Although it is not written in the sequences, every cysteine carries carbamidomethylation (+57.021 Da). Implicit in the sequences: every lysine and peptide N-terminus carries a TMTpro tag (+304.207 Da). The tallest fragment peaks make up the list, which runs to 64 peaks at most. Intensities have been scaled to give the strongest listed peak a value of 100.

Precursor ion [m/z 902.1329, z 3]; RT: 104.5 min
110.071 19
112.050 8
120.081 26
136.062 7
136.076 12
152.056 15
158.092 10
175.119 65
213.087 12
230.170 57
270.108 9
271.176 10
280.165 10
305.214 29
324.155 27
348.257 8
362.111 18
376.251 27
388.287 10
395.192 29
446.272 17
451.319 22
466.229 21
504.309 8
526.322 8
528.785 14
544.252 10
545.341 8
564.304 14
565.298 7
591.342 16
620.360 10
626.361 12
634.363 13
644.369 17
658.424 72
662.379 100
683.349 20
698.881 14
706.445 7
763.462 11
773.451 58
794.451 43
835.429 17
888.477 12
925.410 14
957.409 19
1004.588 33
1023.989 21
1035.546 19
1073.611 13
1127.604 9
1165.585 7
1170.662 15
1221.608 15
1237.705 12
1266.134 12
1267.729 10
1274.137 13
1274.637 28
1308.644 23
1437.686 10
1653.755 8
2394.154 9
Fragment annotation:
y1 +R 175.119
y4 +SAL 446.272
y5 +V 545.341
y6 +L 658.424
y7 +D 773.451
y8 +D 888.477
y9 +F 1035.546
y11 +GE 1221.608
y12 +S 1308.644
y13 +E 1437.686
y15 +SE 1653.755
b1 +A 376.251
b4++ +KEN 526.322
b6++ +SE 634.363
b7++ +E 698.881
b10++ +SGE 835.429
b13++ +FDD 1023.989
y1-NH3 158.092
y2-NH3 271.176
a1 348.257
immonium F 120.081
whole tag 305.214
Assignment: AKENSEESGEFDDLVSALR [confident, 99%]
Mods: only the fixed ones
Chemical formula: C103[13C]14H188N26[15N]4O42
Bond coverage: 12 of 18
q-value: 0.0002
Protein: Disheveled-associated activator of morphogenesis 1 (DAAM1, Q9Y4D1)
Order not shown by the fragments: K2-N4, S5-E6, G9-E10, S16-L18

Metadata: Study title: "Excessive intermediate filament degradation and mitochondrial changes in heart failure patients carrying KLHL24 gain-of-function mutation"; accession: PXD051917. The sample is from Homo sapiens. Cleaved with trypsin. Fragmentation by HCD; spectra measured on Orbitrap Exploris 480.